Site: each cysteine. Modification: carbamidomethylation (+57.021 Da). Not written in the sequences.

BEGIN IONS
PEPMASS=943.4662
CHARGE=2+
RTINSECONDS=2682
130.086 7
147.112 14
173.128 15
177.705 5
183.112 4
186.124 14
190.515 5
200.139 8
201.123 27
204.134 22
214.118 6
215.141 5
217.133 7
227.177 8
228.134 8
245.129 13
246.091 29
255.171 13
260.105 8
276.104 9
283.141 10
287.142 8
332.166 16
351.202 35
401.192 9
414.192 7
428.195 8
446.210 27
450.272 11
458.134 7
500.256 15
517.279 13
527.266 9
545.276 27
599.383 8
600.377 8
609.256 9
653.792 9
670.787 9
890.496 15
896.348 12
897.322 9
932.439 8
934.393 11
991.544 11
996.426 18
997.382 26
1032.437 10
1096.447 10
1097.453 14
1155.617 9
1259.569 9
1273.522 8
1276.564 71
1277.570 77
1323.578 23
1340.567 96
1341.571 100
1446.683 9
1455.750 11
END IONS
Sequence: M(+15.99)QAFTHYTPTEIVFGK
Match confidence: almost certain, 99%
Share of listed intensity explained: 19%
Bonds covered: 8 of 15
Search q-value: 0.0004
Species: Anaerostipes caccae
Precursor neutral mass: 1884.918 Da
Order not shown by the fragments: M1-Q2, A3-Y7, P9-E11
Assignments: 147.112 -> y1 | 204.134 -> y2 | 351.202 -> y3 | 450.272 -> y4 | 890.496 -> y8 | 991.544 -> y9 | 276.104 -> b2 | 996.426 -> b8 | 1323.578 -> b11 | 130.086 -> y1-NH3 | 186.124 -> y2-H2O | 283.141 -> b3-CH4SO | 1259.569 -> b11-CH4SO

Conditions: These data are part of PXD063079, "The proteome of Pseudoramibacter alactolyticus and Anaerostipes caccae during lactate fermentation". Species listed for the study: Anaerostipes caccae and Pseudoramibacter alactolyticus. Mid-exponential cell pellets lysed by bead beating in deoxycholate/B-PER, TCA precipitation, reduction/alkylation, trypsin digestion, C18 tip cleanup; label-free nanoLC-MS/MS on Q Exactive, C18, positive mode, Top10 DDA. Sample conditions: material: cells; time: mid-exponential phase. Proteins were digested with trypsin. Acquisition: HCD on Q Exactive.